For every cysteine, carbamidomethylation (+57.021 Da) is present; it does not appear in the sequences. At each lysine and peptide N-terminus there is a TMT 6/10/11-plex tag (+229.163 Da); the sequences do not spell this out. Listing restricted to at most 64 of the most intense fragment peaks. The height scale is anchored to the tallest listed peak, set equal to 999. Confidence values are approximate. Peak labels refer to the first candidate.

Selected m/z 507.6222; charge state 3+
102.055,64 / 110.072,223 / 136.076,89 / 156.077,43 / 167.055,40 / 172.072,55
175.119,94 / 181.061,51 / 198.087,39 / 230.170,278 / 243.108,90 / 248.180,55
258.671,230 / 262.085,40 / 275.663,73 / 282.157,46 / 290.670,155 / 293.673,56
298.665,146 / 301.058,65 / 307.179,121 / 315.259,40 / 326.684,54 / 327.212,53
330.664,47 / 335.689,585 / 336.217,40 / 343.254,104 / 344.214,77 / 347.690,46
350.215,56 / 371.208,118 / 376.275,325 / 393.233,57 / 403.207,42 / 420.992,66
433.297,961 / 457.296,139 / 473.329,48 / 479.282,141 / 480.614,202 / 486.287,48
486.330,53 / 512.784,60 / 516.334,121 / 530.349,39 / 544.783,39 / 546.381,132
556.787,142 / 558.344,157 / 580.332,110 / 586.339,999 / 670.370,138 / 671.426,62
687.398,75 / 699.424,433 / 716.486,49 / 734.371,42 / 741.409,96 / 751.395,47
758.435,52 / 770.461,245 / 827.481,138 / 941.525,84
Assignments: 102.055 imm E; 172.072 GN internal; 230.170 intact tag; 243.108 AGN internal; 258.671 y3-CH4SO++; 262.085 NM(+15.99) internal; 282.157 y3-NH3++; 290.670 y3++; 315.259 a1+; 343.254 b1+; 347.690 y4++; 376.275 y1+; 403.207 y6-NH3++; 433.297 y2+; 457.296 b2+; 486.287 p-CH4SO+++; 516.334 y3-CH4SO+; 558.344 a3+; 580.332 y3+; 586.339 b3+; 671.426 a4+; 687.398 y5-CH4SO+; 699.424 b4+; 734.371 y5-NH3+; 751.395 y5+; 758.435 y6-CH4SO+; 770.461 b5+; 827.481 b6+; 941.525 b7+
Peptide candidates:
1. INEIAGNM(+15.99)GK	99%
Formula: C59[13C]8H115N15[15N]2O20S | Theoretical neutral mass: 1519.8434 Da | Precursor mass error: +0.9 ppm | Share of listed intensity explained: 61% | Cleavages seen: 9 of 9 | Protein's organism: Oceanidesulfovibrio marinus | Precursor neutral mass: 1519.845 Da | Order not shown by the fragments: none

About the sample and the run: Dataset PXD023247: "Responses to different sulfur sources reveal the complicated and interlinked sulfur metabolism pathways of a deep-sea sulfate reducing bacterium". Derived from Oceanidesulfovibrio marinus. Experimental condition: run type: fraction series; strain: CS1; material: cells. Digestion: trypsin. Setup: Q Exactive Plus, HCD.